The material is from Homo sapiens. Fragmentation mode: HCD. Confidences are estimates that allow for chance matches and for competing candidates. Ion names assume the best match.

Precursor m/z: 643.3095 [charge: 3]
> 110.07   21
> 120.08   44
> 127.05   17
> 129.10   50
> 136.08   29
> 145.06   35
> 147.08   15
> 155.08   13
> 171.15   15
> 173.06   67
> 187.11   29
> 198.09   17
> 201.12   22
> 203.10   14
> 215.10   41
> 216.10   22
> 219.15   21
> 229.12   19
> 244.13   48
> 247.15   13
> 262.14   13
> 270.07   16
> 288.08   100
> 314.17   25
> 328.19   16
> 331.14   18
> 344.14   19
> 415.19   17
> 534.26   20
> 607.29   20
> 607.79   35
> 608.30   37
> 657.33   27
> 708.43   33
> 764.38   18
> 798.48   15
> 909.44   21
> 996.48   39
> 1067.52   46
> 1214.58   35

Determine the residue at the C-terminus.
Lysine (K)

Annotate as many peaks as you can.
120.08: imm F
129.10: y1-H2O+
145.06: a2+
173.06: b2+
187.11: y3-NH3++
201.12: internal DL-CO
215.10: internal DV
219.15: internal VF-CO
229.12: internal DL
244.13: y2-H2O+
247.15: internal VF
262.14: y2+
270.07: b3-H2O+
288.08: b3+
314.17: internal DVV
328.19: internal LDV
344.14: internal DLD
534.26: y10++
607.29: y5+
607.79: y11++
608.30: y11++ isotope
657.33: y12++
764.38: y14++
909.44: y8+
996.48: y9+
1067.52: y10+
1214.58: y11+

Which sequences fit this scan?
DGDLDVVFASSSKC[Carbamidomethyl]GKDK
Confidence: 99%

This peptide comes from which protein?
Cation-independent mannose-6-phosphate receptor (IGF2R, P11717), residues 2219 to 2236.